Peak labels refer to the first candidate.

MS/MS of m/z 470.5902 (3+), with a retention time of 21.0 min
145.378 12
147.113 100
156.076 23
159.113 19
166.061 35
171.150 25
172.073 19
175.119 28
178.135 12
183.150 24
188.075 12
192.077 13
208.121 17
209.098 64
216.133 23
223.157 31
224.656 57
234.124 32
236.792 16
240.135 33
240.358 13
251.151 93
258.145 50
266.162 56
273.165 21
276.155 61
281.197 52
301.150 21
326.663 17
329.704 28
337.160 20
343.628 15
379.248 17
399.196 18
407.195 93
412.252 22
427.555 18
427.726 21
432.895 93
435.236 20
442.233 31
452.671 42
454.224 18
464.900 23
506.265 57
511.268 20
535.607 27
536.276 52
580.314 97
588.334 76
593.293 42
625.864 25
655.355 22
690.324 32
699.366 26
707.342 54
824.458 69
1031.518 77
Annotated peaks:
147.113,y1 +K
276.155,y2 +E
407.195,y3 +M
506.265,y4 +V
593.293,y5 +S
707.342,y6 +N
1031.518,y9 +PIN
580.314,y10++ +K
432.895,y11+++ +H
251.151,b2 +LH
379.248,b3 +K
258.145,y2-H2O
690.324,y6-NH3
223.157,a2
301.150,int(NSV)
Peptide: LHKPINNSVMEK (very strong)
Chemical formula: C61H104N18O18S
Precursor mass error: -0.6 ppm
Bond coverage: 9 of 11
Stretches of unproven order: P4-N6

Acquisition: Origin (species): Arabidopsis thaliana. PSB-D Arabidopsis cell suspension cultures expressing AtEH1-linker-TurboID; biotinylated proteins streptavidin-enriched and digested; LC-MS/MS on Q Exactive; Mascot search; enrichment scored against unrelated-bait TurboID datasets. Sample conditions: strain: PSB-D; material: cell suspension culture. The proteins were cleaved with trypsin. These spectra were measured on Q Exactive.